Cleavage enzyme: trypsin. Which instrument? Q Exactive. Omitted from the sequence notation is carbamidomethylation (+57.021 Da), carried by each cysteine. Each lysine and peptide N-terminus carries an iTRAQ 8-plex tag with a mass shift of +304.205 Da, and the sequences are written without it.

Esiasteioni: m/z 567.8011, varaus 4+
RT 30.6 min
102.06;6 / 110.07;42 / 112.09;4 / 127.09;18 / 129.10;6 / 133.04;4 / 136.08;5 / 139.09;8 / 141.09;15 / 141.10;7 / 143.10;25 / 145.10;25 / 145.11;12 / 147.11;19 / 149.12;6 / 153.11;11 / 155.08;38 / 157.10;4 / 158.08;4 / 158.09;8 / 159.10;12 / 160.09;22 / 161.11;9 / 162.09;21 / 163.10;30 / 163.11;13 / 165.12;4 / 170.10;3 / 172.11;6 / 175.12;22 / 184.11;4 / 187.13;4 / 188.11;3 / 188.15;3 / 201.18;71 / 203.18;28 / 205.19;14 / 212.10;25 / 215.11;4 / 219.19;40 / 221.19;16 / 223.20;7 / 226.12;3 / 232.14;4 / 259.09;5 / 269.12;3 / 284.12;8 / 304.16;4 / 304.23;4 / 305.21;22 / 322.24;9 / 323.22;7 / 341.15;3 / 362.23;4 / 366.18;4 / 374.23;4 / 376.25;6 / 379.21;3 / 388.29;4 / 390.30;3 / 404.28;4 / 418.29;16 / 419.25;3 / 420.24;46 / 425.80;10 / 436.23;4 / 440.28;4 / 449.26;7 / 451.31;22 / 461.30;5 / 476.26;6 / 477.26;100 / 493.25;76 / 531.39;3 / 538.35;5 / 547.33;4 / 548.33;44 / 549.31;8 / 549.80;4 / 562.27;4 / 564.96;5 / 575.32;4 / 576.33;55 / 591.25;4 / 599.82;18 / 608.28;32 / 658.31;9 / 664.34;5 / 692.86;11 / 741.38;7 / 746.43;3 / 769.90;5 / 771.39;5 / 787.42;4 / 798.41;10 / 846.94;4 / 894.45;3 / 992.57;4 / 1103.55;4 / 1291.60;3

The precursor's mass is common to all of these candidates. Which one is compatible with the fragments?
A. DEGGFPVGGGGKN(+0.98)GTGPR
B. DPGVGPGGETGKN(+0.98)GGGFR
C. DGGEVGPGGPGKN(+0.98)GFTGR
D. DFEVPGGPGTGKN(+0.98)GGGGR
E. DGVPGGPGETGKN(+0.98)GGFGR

(E)
Matching the b and y ions to the spectrum gives 2 for A, 12 for B, 4 for C, 4 for D and 19 for E.

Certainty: secure, 99%
Matched peaks:
| m/z | ion |
|---|---|
| 477.26 | b2 |
| 493.25 | y5 |
| 576.33 | b3 |
| 420.24 | b1 |
| 548.33 | a3 |
| 608.28 | y6 |
| 212.10 | internal PGG |
| 175.12 | y1 |
| 305.21 | whole tag |
| 599.82 | y9(2+) |
| 692.86 | y11(2+) |
| 798.41 | y14(2+) |
| 284.12 | internal PGE |
| 158.09 | y1-NH3 |
| 549.31 | y8(2+) |
| 741.38 | y12(2+) |
| 449.26 | a2 |
| 102.06 | immonium E |
| 769.90 | y13(2+) |
| 564.96 | y15(3+) |
| 664.34 | y10(2+) |
| 215.11 | y2-NH3 |
| 787.42 | b6 |
| 112.09 | immonium R-NH3 |
| 846.94 | y15(2+) |
| 366.18 | internal PGGPG |
| 232.14 | y2 |
| 436.23 | y4 |
| 591.25 | y6-NH3 |
| 269.12 | internal GGPG |
| 379.21 | y3 |
| 341.15 | internal GPGE |